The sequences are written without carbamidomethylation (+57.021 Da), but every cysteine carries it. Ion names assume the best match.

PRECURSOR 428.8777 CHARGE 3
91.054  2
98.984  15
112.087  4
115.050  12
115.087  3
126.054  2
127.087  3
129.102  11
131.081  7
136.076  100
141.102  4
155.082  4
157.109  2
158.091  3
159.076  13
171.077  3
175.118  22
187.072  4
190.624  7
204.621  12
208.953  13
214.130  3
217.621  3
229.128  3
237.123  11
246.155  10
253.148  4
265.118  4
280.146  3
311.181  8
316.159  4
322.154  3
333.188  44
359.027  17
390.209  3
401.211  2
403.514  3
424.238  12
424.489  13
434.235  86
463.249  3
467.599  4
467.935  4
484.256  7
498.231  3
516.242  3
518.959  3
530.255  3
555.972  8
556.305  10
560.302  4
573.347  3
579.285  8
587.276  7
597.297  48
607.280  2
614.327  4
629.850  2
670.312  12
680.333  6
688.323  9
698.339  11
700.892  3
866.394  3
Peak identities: 175.12 [y1 +R]; 246.16 [y2 +A]; 333.19 [y3 +S]; 434.24 [y4 +T]; 217.62 [y4++]; 597.30 [y5 +Y]; 698.34 [y6 +T]; 159.08 [b2 +AS]; 401.21 [b3 +K[+114.0429]]; 516.24 [b4 +D]; 587.28 [b5 +A]; 688.32 [b6 +T]; 157.11 [y1-H2O]; 158.09 [y1-NH3]; 229.13 [y2-NH3]; 316.16 [y3-NH3]; 579.29 [y5-H2O]; 680.33 [y6-H2O]; 866.39 [y8-H2O]; 498.23 [b4-H2O]; 670.31 [b6-H2O]; 131.08 [a2]; 187.07 [internal DA]; 237.12 [internal TY-CO]; 265.12 [internal TY]; 530.26 [internal K[+114.0429]DAT]; 112.09 [imm R-NH3]; 136.08 [imm Y]
Assignment: ASK[+114.0429]DATYTSAR (prob. 0.99)
Mods: a diglycine remnant of ubiquitin on K3
Elemental formula: C52H85N17O21
Precursor mass error: +0.5 ppm
Share of listed intensity explained: 67%
Protein: DNA replication licensing factor MCM7 (Mcm7, Q61881)
Residues: 594-604
Order taken from the database: A1-S2

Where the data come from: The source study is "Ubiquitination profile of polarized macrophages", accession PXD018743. Biological source: Mus musculus. Urea lysis, DTT reduction, iodoacetamide alkylation, trypsin digestion, C18 desalting, K-ε-GG antibody enrichment (PTMScan); nanoLC on 30 cm C18 column, Q Exactive Plus data-dependent top 10, positive mode. Conditions of this sample: material: macrophages; treatment: vehicle (PBS); extract: K-ε-GG ubiquitin remnant peptide enrichment. Digestion was done with trypsin. Fragmentation was done with HCD.